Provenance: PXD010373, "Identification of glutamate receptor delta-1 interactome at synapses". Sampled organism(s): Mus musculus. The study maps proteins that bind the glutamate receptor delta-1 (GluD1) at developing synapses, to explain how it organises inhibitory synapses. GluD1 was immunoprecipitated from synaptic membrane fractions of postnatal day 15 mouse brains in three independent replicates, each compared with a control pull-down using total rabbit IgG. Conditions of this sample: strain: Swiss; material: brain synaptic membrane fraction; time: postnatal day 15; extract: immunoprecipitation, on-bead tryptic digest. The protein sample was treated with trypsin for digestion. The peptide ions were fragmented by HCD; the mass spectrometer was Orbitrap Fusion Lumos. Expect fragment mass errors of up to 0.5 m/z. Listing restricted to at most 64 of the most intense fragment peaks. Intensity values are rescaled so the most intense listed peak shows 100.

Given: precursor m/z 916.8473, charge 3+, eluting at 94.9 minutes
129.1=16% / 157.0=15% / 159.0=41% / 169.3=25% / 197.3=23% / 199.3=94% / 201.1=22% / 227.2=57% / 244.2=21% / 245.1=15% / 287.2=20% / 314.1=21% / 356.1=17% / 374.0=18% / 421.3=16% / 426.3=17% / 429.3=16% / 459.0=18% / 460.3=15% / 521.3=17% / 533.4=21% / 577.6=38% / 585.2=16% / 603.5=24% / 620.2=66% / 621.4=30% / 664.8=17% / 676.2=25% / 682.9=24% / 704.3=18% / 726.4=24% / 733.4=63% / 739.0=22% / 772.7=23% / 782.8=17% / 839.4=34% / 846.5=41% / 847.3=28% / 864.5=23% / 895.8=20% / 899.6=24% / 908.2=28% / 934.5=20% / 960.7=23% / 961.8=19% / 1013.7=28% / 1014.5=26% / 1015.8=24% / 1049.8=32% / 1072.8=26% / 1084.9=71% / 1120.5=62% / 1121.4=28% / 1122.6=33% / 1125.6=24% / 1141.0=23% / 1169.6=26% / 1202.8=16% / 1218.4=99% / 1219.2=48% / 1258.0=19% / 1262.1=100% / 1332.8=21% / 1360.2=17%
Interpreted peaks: y(4) at 533.4, y(5) +S at 620.2, y(6) +L at 733.4, y(7) +L at 846.5, y(9) +LL at 1072.8, y(18)++ at 1013.7, y(20)++ +AA at 1084.9, y(21)++ +A at 1120.5, y(22)++ +V at 1169.6, y(23)++ +P at 1218.4, y(24)++ +S at 1262.1, b(2) +LL at 227.2, b(3) +S at 314.1, b(17)++ at 839.4, b(18)++ +L at 895.8, y(2)-NH3 at 287.2, a(2) at 199.3, y(18)+++ or b(14)++ at 676.2, y(16)++ or b(11)-H2O at 934.5, y(5) isotope at 621.4
Candidate peptides:
1. LLSPVAAASAARQDPVELLLLSTQER, firm, 99%
Chemical formula: C120H206N34O39
Bond coverage: 12 of 25
Protein match: Diacylglycerol lipase-alpha (Dagla, Q6WQJ1)
Location: 742-767
Protein's organism: Mus musculus
Order taken from the database: S9-E17, T23-R26